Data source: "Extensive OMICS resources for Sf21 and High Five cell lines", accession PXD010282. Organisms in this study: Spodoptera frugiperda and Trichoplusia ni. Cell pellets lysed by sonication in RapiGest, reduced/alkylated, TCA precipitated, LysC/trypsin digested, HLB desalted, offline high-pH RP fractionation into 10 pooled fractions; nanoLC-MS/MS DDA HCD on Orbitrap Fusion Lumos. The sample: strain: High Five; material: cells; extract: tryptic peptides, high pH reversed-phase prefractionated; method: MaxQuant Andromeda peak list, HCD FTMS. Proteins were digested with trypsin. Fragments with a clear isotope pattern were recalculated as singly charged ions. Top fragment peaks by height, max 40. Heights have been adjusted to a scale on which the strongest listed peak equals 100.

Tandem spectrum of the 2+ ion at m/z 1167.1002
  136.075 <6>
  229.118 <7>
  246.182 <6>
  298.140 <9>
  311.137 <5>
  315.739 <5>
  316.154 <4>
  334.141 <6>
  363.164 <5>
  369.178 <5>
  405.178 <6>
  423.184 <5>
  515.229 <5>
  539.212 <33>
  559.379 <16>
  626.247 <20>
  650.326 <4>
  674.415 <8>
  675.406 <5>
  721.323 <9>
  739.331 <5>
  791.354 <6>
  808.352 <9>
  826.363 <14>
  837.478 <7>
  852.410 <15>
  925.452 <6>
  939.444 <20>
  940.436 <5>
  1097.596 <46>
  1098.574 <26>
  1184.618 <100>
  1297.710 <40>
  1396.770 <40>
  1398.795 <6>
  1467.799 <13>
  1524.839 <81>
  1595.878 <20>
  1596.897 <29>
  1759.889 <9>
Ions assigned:
246.182  y2 +VK
559.379  y5 +SLL
674.415  y6 +D
837.478  y7 +Y
1097.596  y9 +PY
1184.618  y10 +S
1297.710  y11 +I
1396.770  y12 +V
1467.799  y13 +A
1524.839  y14 +G
1595.878  y15 +A
229.118  b2 +LD
316.154  b3 +S
298.140  b3-H2O
369.178  b4-H2O
791.354  b8-H2O
626.247  internal PYYDS
739.331  internal PYYDSL
136.075  imm Y
Assignment: LDSASTYAGAVISPYYDSLLVK
Assignment confidence: high, 99%
Also possible: none
Mods: none | Monoisotopic mass: 2332.1838 Da | Intensity explained: 66% | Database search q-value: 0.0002 | Neutral mass: 2332.186 Da | Residues whose order the peaks leave open: L1-D2, A4-Y7, P14-Y15, S18-L20, V21-K22